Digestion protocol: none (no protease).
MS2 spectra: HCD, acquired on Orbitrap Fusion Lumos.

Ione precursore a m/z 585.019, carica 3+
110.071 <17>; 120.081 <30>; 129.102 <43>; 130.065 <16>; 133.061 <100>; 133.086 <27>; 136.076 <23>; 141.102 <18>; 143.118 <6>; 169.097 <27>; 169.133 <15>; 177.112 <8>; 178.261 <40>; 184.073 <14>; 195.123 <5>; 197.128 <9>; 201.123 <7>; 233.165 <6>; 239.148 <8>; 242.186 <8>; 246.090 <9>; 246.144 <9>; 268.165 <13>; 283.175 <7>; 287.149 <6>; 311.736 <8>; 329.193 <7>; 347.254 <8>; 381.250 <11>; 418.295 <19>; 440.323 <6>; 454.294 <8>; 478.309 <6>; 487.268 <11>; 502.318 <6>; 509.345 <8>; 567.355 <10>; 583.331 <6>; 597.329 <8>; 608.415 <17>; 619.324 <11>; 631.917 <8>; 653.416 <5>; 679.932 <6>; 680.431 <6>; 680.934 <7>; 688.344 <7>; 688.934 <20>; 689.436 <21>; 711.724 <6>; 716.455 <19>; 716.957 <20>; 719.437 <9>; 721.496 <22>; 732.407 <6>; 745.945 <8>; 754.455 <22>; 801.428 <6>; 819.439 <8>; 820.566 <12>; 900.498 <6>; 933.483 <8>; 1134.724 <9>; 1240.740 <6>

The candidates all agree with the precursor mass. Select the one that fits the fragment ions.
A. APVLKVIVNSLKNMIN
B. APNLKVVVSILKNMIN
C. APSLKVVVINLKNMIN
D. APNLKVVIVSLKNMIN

A

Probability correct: 99%
Ions assigned:
133.061  y_1
141.102  a_2
169.097  b_2
169.133  int. PV-CO
197.128  int. PV
201.123  int. SL
242.186  int. LK
246.090  int. NM
246.144  y_2
268.165  b_3
381.250  b_4
440.323  int. VLKV
487.268  int. LKNM
502.318  b_10-H2O++
509.345  b_5
608.415  b_6
619.324  y_5
631.917  b_12++
679.932  b_13-H2O++
680.431  b_13-H2O++ 13C
680.934  b_13-H2O++ 13C2
688.934  b_13++
689.436  b_13++ 13C
721.496  b_7
732.407  y_6
745.945  b_14-NH3++
754.455  b_14++
801.428  y_7-H2O
819.439  y_7
820.566  b_8
933.483  y_8
1134.724  b_11